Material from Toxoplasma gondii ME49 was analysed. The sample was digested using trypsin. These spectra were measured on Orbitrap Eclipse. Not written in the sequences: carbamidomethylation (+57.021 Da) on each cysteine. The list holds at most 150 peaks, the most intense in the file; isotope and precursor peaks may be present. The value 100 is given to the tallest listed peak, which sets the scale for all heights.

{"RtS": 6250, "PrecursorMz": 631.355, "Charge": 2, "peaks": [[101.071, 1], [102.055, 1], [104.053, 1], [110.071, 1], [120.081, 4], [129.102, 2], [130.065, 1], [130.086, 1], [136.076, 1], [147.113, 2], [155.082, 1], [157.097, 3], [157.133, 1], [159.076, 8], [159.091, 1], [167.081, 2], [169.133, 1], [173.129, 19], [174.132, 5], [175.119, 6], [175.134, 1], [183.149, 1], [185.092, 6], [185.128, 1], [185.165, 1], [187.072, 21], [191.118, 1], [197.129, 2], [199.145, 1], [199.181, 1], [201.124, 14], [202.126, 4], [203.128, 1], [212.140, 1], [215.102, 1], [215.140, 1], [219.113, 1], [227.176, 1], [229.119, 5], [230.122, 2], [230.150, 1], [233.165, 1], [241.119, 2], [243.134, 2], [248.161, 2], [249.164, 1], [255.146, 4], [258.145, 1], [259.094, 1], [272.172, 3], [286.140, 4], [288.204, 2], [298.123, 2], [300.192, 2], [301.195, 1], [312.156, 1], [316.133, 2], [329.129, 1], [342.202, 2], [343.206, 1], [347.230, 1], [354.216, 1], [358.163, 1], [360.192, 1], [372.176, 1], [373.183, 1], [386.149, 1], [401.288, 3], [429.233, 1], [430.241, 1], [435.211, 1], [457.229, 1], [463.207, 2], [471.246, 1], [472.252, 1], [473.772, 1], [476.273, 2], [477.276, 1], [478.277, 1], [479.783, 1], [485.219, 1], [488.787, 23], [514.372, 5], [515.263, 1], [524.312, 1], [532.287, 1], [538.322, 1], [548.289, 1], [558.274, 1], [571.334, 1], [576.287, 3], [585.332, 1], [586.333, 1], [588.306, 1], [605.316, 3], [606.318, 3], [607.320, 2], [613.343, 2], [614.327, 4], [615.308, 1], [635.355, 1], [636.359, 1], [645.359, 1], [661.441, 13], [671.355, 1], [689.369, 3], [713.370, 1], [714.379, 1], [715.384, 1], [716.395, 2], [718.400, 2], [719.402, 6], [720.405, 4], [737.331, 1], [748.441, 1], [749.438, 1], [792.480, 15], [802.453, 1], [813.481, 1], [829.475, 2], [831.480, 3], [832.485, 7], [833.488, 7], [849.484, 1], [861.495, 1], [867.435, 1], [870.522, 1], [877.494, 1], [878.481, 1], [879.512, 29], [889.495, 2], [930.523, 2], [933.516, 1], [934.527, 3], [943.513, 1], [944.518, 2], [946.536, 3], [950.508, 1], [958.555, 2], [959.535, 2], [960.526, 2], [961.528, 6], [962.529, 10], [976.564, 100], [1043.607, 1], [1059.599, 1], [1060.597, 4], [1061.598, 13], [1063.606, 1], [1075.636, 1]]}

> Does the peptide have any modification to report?
Negative.

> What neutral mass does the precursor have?
It comes to 1260.695 Da, via (m/z − 1.00728) × 2.

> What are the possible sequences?
DAVPSMFLLIR
ID confidence: 0.99

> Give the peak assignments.
104.053 M immonium | 120.081 F immonium | 157.097 PS-28 internal | 159.076 a2 | 167.081 PS-18 internal | 169.133 VP-28 internal | 175.119 y1 | 185.092 PS internal | 187.072 b2 | 197.129 VP internal | 199.181 LL-28 internal | 227.176 LL internal | 258.145 a3 | 286.140 b3 | 288.204 y2 | 298.123 PSM-18 internal | 316.133 PSM internal | 401.288 y3 | 479.783 y8-18^2 | 488.787 y8^2 | 514.372 y4 | 538.322 y9^2 | 576.287 PSMFL internal | 661.441 y5 | 689.369 PSMFLL internal | 792.480 y6 | 861.495 y7-18 | 879.512 y7 | 958.555 y8-18 | 959.535 y8-17 | 976.564 y8 | 1075.636 y9

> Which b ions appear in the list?
b2 and b3.

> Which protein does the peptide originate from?
DEAD/DEAH box helicase domain-containing protein (TGME49_294350, A0A125YTI6), residues 364 to 374.

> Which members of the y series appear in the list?
y1, y2, y3, y4, y5, y6, y7, y8 and y9.